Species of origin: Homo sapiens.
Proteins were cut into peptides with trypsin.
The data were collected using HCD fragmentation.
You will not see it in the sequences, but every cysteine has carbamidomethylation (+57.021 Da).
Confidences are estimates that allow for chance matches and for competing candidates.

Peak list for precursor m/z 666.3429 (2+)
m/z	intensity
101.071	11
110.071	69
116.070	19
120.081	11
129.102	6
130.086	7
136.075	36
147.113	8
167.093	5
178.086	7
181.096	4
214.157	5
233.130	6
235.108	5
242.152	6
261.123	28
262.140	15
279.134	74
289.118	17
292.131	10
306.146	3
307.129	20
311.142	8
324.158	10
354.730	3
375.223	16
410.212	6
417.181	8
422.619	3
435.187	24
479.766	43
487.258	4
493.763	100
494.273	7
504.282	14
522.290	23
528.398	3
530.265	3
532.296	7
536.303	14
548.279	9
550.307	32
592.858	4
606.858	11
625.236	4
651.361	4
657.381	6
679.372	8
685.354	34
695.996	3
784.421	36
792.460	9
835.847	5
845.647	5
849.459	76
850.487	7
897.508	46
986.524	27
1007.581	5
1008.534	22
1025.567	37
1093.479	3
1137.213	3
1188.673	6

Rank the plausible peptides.
(+42.01)-TYQLVYFLDK (99%)

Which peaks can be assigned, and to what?
ion	m/z
immonium Q	101.071
a(1)	116.070
immonium F	120.081
y(1)-H2O	129.102
y(1)-NH3	130.086
immonium Y	136.075
y(1)	147.113
internal-QL	242.152
y(2)	262.140
a(2)	279.134
b(2)-H2O	289.118
internal-YQ	292.131
b(2)	307.129
y(3)	375.223
b(3)-H2O	417.181
b(3)	435.187
y(4)-H2O	504.282
y(4)	522.290
b(4)-H2O	530.265
b(4)	548.279
y(5)	685.354
y(6)	784.421
y(7)	897.508
y(8)-NH3	1008.534
y(8)	1025.567

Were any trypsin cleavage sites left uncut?
Missed sites: 0.